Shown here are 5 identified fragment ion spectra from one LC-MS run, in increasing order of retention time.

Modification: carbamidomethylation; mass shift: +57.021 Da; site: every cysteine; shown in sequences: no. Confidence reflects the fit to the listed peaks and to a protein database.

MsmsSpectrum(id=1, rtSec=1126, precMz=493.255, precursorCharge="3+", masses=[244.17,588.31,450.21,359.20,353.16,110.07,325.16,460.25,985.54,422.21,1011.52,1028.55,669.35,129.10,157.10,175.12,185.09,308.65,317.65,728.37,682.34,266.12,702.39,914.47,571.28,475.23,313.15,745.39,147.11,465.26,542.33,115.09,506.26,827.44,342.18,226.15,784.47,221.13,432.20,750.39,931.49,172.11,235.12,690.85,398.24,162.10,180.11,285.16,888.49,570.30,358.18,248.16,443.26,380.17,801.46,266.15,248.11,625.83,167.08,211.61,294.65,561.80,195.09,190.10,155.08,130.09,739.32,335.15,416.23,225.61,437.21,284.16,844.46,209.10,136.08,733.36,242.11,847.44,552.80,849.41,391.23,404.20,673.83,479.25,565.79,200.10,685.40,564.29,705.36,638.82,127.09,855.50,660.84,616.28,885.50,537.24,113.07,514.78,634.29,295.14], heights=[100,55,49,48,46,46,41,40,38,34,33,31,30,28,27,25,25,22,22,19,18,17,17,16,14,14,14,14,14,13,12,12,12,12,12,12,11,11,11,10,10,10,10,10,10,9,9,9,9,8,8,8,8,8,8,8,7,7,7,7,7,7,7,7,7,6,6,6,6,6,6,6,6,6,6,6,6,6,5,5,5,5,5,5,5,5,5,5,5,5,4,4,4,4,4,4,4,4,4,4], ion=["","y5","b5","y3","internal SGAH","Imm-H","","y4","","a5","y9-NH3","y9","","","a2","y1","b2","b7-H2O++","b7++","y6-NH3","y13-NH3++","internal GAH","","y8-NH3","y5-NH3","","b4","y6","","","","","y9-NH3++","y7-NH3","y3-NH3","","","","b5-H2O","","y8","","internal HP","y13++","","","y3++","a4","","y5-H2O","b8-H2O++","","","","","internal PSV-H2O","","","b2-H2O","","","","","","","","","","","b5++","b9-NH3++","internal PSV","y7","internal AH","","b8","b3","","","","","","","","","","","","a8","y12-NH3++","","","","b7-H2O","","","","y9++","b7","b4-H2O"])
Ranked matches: {"PSGAHPSVR[Deamidated]QTPSR": 0.99}

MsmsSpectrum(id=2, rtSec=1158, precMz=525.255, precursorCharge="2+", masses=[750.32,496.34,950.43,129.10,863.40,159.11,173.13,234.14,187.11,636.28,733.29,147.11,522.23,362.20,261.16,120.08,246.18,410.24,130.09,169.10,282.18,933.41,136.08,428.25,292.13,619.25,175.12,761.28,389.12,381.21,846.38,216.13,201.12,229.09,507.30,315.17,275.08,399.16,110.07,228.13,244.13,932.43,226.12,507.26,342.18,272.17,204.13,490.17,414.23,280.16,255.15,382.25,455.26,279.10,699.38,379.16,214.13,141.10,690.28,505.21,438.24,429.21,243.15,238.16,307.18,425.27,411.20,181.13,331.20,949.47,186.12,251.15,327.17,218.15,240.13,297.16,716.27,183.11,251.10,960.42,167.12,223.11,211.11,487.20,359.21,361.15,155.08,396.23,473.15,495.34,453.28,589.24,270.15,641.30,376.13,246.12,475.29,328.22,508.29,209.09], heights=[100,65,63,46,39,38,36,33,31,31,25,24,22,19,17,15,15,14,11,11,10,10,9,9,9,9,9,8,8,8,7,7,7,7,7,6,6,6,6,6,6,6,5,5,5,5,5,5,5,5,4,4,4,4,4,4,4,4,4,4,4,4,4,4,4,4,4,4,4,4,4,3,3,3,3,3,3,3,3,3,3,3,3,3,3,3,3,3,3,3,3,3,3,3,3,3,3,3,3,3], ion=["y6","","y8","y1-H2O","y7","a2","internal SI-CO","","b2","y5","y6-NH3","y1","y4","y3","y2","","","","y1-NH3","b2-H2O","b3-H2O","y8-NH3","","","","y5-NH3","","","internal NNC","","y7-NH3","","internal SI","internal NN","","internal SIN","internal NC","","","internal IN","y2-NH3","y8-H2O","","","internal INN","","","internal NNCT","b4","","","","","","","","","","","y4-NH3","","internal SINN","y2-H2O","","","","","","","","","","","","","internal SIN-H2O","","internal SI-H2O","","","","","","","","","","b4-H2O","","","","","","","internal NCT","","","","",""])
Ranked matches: {"VSINNCTNK": 0.99}

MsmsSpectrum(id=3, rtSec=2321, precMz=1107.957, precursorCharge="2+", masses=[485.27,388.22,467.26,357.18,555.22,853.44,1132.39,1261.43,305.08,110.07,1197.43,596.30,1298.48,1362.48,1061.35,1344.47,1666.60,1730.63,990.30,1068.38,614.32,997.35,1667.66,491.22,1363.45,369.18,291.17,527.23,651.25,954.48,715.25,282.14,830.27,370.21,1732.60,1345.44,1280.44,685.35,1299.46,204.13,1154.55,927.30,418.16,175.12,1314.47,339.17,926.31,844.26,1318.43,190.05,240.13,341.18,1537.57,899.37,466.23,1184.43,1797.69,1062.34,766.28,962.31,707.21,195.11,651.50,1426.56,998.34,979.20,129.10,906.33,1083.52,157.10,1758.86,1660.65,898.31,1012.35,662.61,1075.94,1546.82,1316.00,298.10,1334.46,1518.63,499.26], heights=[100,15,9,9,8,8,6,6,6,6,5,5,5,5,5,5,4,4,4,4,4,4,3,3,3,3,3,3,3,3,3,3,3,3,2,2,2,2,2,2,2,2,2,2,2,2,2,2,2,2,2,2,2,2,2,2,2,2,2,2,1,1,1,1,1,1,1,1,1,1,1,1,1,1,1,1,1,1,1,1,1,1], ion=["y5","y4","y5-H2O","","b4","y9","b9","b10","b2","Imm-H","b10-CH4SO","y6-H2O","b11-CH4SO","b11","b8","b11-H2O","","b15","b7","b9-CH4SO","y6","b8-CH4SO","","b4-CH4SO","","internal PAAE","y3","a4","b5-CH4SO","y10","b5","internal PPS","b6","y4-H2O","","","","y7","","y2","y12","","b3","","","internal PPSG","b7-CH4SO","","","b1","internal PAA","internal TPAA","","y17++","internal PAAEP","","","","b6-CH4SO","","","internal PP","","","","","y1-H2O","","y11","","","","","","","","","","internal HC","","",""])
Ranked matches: {"[Acetyl]-M[Oxidation]DLHCDCAAETPAAEPPSGK": 0.99}

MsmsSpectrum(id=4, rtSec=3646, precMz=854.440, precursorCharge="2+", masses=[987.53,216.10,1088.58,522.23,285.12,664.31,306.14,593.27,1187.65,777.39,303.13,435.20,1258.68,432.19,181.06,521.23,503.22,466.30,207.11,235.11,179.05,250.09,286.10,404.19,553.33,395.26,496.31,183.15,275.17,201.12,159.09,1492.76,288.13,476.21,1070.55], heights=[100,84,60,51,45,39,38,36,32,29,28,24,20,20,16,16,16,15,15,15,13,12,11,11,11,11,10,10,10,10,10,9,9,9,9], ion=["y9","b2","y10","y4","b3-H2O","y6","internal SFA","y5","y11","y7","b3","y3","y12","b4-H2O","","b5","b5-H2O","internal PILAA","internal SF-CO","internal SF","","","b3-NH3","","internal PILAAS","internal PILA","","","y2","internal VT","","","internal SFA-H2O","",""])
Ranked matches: {"SQSFAVTPILAASCQK": 0.99}

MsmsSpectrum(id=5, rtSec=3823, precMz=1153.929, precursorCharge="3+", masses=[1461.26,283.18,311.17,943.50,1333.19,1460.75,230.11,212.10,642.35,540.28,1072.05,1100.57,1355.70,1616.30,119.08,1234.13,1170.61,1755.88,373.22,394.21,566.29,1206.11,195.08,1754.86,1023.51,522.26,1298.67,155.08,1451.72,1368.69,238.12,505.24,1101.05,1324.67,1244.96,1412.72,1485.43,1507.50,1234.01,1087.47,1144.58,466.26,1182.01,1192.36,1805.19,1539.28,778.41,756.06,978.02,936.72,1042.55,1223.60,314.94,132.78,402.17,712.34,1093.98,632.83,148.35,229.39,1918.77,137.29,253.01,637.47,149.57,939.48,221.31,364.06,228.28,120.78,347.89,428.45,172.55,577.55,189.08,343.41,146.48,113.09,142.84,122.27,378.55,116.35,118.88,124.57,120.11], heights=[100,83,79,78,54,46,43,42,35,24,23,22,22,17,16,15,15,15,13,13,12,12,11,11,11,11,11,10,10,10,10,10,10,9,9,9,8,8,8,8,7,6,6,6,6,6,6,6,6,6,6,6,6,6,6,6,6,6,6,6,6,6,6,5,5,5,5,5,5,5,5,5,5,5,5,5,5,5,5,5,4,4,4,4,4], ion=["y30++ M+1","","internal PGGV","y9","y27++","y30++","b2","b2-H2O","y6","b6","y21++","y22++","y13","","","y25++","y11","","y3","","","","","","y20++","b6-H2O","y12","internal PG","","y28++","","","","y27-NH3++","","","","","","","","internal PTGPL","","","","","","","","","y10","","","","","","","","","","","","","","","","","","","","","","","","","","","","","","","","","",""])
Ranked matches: {"TQPGGVPSAPTGPLGPPGHGQTLGQQVPGFPTAPTR": 0.90}

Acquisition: Sample species: Homo sapiens. The sample: clinical group: histologically normal; time: adult; material: retina; extract: basic reversed-phase peptide fractionation; method: basic reversed-phase fractionation, LTQ Orbitrap Elite; fraction: 19. Ions fragmented via HCD.